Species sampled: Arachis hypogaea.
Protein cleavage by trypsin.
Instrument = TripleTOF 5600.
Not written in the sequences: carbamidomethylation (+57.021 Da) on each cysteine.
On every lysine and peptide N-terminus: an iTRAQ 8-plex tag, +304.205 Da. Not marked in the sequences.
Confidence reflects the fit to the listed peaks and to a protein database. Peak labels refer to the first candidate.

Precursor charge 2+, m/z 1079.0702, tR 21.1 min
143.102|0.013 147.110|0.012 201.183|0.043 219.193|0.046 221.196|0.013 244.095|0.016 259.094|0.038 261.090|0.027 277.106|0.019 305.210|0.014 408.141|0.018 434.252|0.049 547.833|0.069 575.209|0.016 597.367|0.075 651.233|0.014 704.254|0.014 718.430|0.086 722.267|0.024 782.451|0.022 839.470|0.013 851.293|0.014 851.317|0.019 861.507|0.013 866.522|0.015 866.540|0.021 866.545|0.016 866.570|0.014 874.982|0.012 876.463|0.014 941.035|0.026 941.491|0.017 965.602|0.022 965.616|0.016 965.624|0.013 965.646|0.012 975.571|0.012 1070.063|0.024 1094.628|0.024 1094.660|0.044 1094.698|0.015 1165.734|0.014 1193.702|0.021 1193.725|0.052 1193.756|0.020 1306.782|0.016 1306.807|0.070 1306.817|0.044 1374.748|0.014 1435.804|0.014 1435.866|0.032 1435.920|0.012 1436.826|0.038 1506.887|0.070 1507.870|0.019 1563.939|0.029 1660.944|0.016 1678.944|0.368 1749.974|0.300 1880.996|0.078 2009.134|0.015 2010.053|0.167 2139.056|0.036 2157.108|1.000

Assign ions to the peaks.
277.106  y2+
408.141  y3+
651.233  y6+
722.267  y7+
851.317  y8+
434.252  b1+
866.545  b2+
965.624  b3+
1094.660  b4+
1193.725  b5+
1306.817  b6+
1435.866  b7+
718.430  b7++
1506.887  b8+
1563.939  b9+
782.451  b9++
1678.944  b10+
1749.974  b11+
1880.996  b12+
2010.053  b13+
259.094  y2-H2O+
704.254  y7-H2O+
1660.944  b10-H2O+
1165.734  a5+
1070.063  precursor-H2O++
2157.108  precursor+
261.090  int ME
305.210  cleaved tag

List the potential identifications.
EKVEVIEAGDAMEE
P(correct): 0.99